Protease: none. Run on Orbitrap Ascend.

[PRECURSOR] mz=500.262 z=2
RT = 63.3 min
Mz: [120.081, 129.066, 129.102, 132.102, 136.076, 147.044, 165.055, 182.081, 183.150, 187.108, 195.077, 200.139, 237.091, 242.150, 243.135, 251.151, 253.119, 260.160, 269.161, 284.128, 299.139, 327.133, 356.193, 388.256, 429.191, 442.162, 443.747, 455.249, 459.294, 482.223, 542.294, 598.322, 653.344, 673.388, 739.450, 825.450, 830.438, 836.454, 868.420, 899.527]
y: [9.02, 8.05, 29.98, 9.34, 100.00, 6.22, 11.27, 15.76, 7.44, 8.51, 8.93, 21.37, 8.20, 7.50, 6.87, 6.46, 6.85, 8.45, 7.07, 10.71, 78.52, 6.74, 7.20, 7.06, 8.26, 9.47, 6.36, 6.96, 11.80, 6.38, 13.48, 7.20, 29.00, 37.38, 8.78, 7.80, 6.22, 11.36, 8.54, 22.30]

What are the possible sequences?
YYDVAKQL
Match confidence: very high
Could also be: -

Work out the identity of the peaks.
{"136.076": "immonium Y", "299.139": "a(2)", "673.388": "y(6)", "200.139": "int. AK", "459.294": "y(4)", "836.454": "y(7)", "442.162": "b(3)", "132.102": "y(1)", "868.420": "b(7)", "260.160": "y(2)", "242.150": "y(2)-18", "388.256": "y(3)", "243.135": "y(2)-17", "327.133": "b(2)"}

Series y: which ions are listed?
y1, y2, y3, y4, y6 and y7.